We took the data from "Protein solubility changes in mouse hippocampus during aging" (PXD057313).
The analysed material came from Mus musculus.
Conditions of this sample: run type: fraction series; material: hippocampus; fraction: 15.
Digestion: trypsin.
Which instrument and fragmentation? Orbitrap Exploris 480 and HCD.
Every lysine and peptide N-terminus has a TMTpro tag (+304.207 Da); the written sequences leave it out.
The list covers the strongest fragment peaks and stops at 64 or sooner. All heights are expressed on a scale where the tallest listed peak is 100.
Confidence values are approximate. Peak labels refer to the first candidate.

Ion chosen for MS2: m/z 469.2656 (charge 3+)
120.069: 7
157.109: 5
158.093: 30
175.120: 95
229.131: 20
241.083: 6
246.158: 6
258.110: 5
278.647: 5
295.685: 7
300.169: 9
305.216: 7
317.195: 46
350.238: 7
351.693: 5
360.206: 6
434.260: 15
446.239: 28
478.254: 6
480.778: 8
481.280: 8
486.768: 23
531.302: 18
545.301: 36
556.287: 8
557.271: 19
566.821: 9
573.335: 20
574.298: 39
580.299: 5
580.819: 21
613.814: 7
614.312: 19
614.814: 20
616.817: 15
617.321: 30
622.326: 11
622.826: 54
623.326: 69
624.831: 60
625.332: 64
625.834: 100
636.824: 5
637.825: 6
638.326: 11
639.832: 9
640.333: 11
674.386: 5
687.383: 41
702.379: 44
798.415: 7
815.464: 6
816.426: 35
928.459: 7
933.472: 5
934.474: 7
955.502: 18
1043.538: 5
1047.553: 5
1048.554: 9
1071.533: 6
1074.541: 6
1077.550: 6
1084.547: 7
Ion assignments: 157.109 = y1-H2O | 158.093 = y1-NH3 | 175.120 = y1 | 229.131 = y2-NH3 | 246.158 = y2 | 258.110 = internal QE | 278.647 = y5-H2O(2+) | 295.685 = b2(2+) | 300.169 = y3-NH3 | 305.216 = tag ion | 317.195 = y3 | 351.693 = b3-NH3(2+) | 360.206 = b3(2+) | 434.260 = b1 | 446.239 = y4 | 478.254 = y8-NH3(2+) | 480.778 = b5(2+) | 481.280 = b5(2+) 13C | 486.768 = y8(2+) | 545.301 = b6(2+) | 556.287 = y5-H2O | 557.271 = y5-NH3 | 573.335 = b2-NH3 | 574.298 = y5 | 580.819 = b7(2+) | 687.383 = y6 | 702.379 = b3-NH3 | 798.415 = y7-H2O | 815.464 = b4-NH3 | 816.426 = y7 | 955.502 = y8-NH3
Best match: ERELQEAAR
Certainty: very strong, 99%
Not ruled out: none
Mods: only the fixed ones
Formula: C52[13C]7H101N17[15N]2O20
Monoisotopic mass: 1404.7646 Da
Precursor error: +7.4 ppm
Intensity explained: 51%
Backbone bonds with an ion: 8 of 8
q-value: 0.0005
Source protein: Drebrin-like protein (Dbnl, Q62418)
Location: 211-219
Species: Mus musculus
Observed mass: 1404.775 Da
Stretches of unproven order: none